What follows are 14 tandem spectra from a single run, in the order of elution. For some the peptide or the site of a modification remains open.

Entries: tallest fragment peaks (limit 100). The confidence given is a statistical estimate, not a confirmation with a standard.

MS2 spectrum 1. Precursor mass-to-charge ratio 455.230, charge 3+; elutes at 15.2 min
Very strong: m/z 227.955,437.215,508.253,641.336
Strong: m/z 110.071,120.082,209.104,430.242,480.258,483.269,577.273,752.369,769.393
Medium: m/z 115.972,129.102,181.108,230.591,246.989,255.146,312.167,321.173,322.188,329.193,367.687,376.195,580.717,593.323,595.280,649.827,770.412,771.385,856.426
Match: HALDASQGT[-18.0106]ATGPR (45%) / HALDASQGTAT[-18.0106]GPR (20%)
The doubt is over which residue is modified.
Measured neutral mass: 1362.668 Da
Peak annotations, taking the likeliest candidate:
110.071: immonium H
181.108: a2
209.104: b2
255.146: y2-NH3
312.167: y3-NH3
321.173: y7²⁺
322.188: b3
329.193: y3
376.195: y8-H2O²⁺
430.242: y4
437.215: b4
480.258: a5
483.269: y5-H2O
508.253: b5
577.273: b6-H2O
595.280: b6
641.336: y7
752.369: y8-NH3
769.393: y8
856.426: y9

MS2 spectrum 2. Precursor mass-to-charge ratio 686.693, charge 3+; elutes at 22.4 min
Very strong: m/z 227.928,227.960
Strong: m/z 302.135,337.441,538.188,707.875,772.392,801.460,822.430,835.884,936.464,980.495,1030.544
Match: VSDLTQAANKNN[+0.9840]DALRQAK (80%)
Measured neutral mass: 2057.057 Da
Peak annotations:
302.135: b3
707.875: y13²⁺
801.460: y7
822.430: y15²⁺

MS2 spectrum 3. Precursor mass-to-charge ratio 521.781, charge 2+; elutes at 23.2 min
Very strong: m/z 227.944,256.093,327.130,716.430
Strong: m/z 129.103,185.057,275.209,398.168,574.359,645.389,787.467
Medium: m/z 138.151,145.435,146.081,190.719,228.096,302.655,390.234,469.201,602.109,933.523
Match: SN[-17.0265]AAAAALDKK (75%)
Measured neutral mass: 1041.547 Da
Peak annotations:
129.103: y1-H2O
185.057: b2
228.096: a3
256.093: b3
275.209: y2
327.130: b4
390.234: y3
398.168: b5
469.201: b6
574.359: y5
645.389: y6
716.430: y7
787.467: y8

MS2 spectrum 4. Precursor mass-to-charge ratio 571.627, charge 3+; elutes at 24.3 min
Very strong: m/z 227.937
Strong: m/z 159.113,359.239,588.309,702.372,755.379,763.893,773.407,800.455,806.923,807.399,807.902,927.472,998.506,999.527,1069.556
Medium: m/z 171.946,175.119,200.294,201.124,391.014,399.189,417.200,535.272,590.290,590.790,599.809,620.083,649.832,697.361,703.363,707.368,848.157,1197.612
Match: VSDLTQAAN[-17.0265]KNNDALR (35%) / VSDLTQAANKN[-17.0265]NDALR (35%) / VSDLTQAANKNN[-17.0265]DALR (5%)
The doubt is over which residue is modified.
Measured neutral mass: 1711.859 Da
Peak annotations, taking the likeliest candidate:
159.113: a2
175.119: y1
359.239: y3
417.200: internal SDLT
535.272: y10²⁺
588.309: y5
590.290: y11-H2O²⁺
590.790: y11-NH3²⁺
649.832: y12²⁺
697.361: b7-H2O
755.379: y14-NH3²⁺
763.893: y14²⁺
807.399: y15²⁺
807.902: y15²⁺ isotope
927.472: y8
998.506: y9
1069.556: y10
1197.612: y11

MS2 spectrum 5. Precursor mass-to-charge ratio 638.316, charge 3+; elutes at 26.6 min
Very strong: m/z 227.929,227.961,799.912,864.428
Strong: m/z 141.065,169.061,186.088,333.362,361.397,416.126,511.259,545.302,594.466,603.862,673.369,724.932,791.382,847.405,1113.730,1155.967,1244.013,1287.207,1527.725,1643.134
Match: GQEPARADQLC[+71.0371]QQELR (40%)
Measured neutral mass: 1911.926 Da
Peak annotations:
169.061: b2-NH3
186.088: b2
511.259: internal PARAD
545.302: y4
673.369: y5
791.382: y13-NH3²⁺
799.912: y13²⁺
847.405: y6
864.428: y14²⁺

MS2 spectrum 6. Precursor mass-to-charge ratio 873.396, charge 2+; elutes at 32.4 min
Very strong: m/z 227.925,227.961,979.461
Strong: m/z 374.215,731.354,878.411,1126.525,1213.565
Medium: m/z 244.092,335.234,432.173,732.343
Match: TSQDTSFTFGGQN[+0.9840]QAR (75%) / TSQDTSFTFGGQ[+0.9840]NQAR (5%) / TSQDTSFTFGGQNQ[+0.9840]AR (5%)
The doubt is over which residue is modified.
Measured neutral mass: 1744.777 Da
Peak annotations, taking the likeliest candidate:
244.092: internal QD
374.215: y3
432.173: b4
878.411: y8
979.461: y9
1126.525: y10
1213.565: y11

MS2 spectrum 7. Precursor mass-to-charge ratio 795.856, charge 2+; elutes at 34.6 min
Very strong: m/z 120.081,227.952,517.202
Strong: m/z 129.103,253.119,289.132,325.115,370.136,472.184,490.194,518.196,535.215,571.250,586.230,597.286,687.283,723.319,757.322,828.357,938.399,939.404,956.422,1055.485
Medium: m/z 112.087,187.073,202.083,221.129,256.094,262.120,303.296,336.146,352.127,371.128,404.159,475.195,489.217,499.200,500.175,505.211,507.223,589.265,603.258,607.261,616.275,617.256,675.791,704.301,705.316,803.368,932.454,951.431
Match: EGSNFVQAC[+57.0215]KDTFS picked at isotope +1 (99%)
Modifications: carbamidomethylation on C9
Formula: C67H100N18O25S
Share of listed intensity explained: 55%
From protein: Albumin (Alb, A0AAX6NVW4)
Measured neutral mass: 1589.697 Da (M+1 peak)
Peak annotations:
120.081: immonium F
187.073: b2
202.083: internal SN
253.119: y2
256.094: b3-H2O
262.120: internal NF
289.132: internal C[+57.0215]K
370.136: b4-H2O
404.159: internal C[+57.0215]KD
475.195: internal AC[+57.0215]KD
505.211: internal C[+57.0215]KDT
507.223: a5
517.202: b5-H2O
518.196: b5-NH3
535.215: b5
597.286: y5
616.275: b6-H2O
617.256: b6-NH3
757.322: y6
828.357: y7
938.399: y8-H2O
939.404: y8-H2O isotope
956.422: y8
1055.485: y9

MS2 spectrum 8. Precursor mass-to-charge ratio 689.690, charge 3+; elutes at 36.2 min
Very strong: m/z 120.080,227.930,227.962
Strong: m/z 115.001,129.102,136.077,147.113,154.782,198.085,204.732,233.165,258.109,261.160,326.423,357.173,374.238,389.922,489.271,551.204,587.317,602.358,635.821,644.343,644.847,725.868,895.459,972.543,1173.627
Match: FLQEVYNSNNQKIN[+0.9840]NLK (85%) / FLQEVYNSNNQKINN[+0.9840]LK (10%)
The doubt is over which residue is modified.
Modifications: deamidation on N14
Formula: C91H143N25O30
Share of listed intensity explained: 60%
Measured neutral mass: 2066.048 Da
Peak annotations, taking the likeliest candidate:
120.080: immonium F
129.102: y1-H2O
136.077: immonium Y
147.113: y1
233.165: a2
258.109: internal QE
261.160: b2
374.238: y3
489.271: y4
587.317: y10²⁺
602.358: y5
635.821: y11-NH3²⁺
644.343: y11²⁺
644.847: y11²⁺ isotope
725.868: y12²⁺
972.543: y8
1173.627: y10

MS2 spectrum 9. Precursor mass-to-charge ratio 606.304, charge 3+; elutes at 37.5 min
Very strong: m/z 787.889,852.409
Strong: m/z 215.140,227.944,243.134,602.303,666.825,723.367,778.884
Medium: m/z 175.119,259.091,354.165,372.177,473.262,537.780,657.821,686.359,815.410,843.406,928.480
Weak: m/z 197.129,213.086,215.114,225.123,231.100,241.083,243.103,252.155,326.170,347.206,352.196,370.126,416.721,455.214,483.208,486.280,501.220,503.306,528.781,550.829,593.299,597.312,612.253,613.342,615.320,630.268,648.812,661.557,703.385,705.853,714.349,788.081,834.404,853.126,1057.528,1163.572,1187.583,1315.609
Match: IEELEEELEAERTAR (75%) / IEELEEEIEAERATR (15%)
Different peptides fit this precursor.
Measured neutral mass: 1815.890 Da
Peak annotations, taking the likeliest candidate:
175.119: y1
215.140: a2
225.123: b2-H2O
231.100: internal EE-CO
241.083: internal EE-H2O
243.134: b2
252.155: y4²⁺
259.091: internal EE
347.206: y3
352.196: y6²⁺
354.165: b3-H2O
372.177: b3
416.721: y7²⁺
473.262: y8²⁺
486.280: y4-NH3
501.220: internal EELE
503.306: y4
528.781: y9-H2O²⁺
537.780: y9²⁺
593.299: y10-H2O²⁺
602.303: y10²⁺
615.320: y5-NH3
657.821: y11-H2O²⁺
666.825: y11²⁺
686.359: y6-NH3
703.385: y6
723.367: y12²⁺
778.884: y13-H2O²⁺
787.889: y13²⁺
815.410: y7-NH3
843.406: y14-H2O²⁺
852.409: y14²⁺
928.480: y8-NH3
1057.528: y9-NH3
1315.609: y11-NH3

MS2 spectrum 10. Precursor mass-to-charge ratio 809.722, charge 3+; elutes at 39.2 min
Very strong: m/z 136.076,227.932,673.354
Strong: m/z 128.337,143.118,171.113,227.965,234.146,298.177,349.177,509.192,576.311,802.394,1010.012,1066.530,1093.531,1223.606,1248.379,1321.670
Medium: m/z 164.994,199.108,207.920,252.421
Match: VAYSNN[+0.9840]GVNWVEYKEPGAVDSK (65%) / VAYSN[+0.9840]NGVNWVEYKEPGAVDSK (10%) / VAYSNNGVN[+0.9840]WVEYKEPGAVDSK (10%)
From protein: Lactadherin isoform X1 (Mfge8, A0AAX6TF29)
Measured neutral mass: 2426.144 Da
Peak annotations, taking the likeliest candidate:
136.076: immonium Y
143.118: a2
171.113: b2
234.146: y2
349.177: y3
673.354: y7
802.394: y8
1321.670: y12

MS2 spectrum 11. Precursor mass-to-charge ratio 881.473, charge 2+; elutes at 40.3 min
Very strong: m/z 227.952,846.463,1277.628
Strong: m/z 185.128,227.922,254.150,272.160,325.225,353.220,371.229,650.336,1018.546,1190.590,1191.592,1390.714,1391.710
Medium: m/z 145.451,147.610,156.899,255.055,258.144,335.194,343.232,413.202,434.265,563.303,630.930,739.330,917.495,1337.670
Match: LASVLSGDTAPVSEVTSK picked at isotope +1 (99%)
Modifications: none
Formula: C75H129N19O29
Share of listed intensity explained: 74%
Measured neutral mass: 1760.931 Da (M+1 peak)
Peak annotations:
185.128: b2
254.150: b3-H2O
258.144: internal ASV
272.160: b3
335.194: y3
343.232: a4
353.220: b4-H2O
371.229: b4
413.202: internal PVSE
434.265: y4
563.303: y5
650.336: y6
846.463: y8
917.495: y9
1018.546: y10
1190.590: y12
1191.592: y12 isotope
1277.628: y13
1390.714: y14
1391.710: y14 isotope

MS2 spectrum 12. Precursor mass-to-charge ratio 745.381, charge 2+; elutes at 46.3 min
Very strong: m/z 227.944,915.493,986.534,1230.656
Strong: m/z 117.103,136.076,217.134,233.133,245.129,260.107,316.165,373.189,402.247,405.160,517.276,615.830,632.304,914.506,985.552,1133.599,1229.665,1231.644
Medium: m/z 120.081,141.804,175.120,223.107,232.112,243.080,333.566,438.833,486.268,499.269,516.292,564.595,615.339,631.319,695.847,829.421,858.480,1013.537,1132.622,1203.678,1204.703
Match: VC[+57.0215]PFAGILDN[+0.9840]GAVR (98%)
Modifications: carbamidomethylation on C2 and deamidation on N10
Formula: C65H104N18O20S
Share of listed intensity explained: 55%
Measured neutral mass: 1488.747 Da
Peak annotations:
120.081: immonium F
175.120: y1
217.134: internal PF-CO
232.112: a2
245.129: internal PF
260.107: b2
316.165: internal PFA
373.189: internal PFAG
402.247: y4
405.160: internal C[+57.0215]PF
517.276: y5
615.830: y12²⁺
632.304: y6
695.847: y13²⁺
858.480: y8
915.493: y9
986.534: y10
1133.599: y11
1230.656: y12

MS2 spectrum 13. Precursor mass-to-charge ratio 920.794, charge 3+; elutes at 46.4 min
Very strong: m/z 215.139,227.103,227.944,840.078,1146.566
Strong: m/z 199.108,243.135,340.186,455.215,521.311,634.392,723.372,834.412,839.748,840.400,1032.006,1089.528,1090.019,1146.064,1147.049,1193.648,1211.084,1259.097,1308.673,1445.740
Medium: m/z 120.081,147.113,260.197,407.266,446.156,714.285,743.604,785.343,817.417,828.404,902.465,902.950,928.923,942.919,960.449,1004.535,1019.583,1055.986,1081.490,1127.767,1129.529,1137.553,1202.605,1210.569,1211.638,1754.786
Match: IEPELDGSDAVTSHDSSTNGLINFIK picked at isotope +1 (90%)
Modifications: none
Formula: C118H187N31O45
Share of listed intensity explained: 44%
Measured neutral mass: 2759.360 Da (M+1 peak)
Peak annotations:
120.081: immonium F
147.113: y1
215.139: a2
243.135: b2
260.197: y2
340.186: b3
407.266: y3
455.215: internal PELD
521.311: y4
634.392: y5
723.372: y13²⁺
817.417: y15²⁺
902.465: y17²⁺
1019.583: y9
1032.006: y20²⁺
1089.528: y21²⁺
1137.553: y22-NH3²⁺
1146.064: y22²⁺
1146.566: y22²⁺ isotope
1193.648: y11
1210.569: y23²⁺
1259.097: y24²⁺
1308.673: y12
1445.740: y13

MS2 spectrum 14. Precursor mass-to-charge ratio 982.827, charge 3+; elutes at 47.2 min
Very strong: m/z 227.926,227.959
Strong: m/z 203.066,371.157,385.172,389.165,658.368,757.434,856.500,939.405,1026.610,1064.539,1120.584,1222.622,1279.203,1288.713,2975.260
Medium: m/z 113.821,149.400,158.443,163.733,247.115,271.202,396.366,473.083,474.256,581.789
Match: VSN[+0.9840]SISTQYPVVDHEFDAVVVGAGGAGLR picked at isotope +1 (90%)
Modifications: deamidation on N3
Formula: C129H201N35O44
Share of listed intensity explained: 38%
From protein: Succinate dehydrogenase [ubiquinone] flavoprotein subunit, mitochondrial (Sdha, G5BPG8)
Measured neutral mass: 2945.459 Da (M+1 peak)
Peak annotations:
371.157: b4-H2O
389.165: b4
658.368: y8
757.434: y9
856.500: y10
1026.610: y12
1064.539: y21²⁺
1222.622: y24²⁺
1288.713: y14

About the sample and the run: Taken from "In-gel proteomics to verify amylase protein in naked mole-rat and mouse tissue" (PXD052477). Species in the dataset: Mus musculus and Heterocephalus glaber. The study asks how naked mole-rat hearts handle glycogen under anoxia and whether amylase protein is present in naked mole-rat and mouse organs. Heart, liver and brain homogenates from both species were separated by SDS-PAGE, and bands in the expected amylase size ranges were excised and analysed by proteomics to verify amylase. Sample details: extract: in-gel tryptic digest. The peptides result from digestion with trypsin. Fragmentation: HCD; instrument: Orbitrap Exploris 480.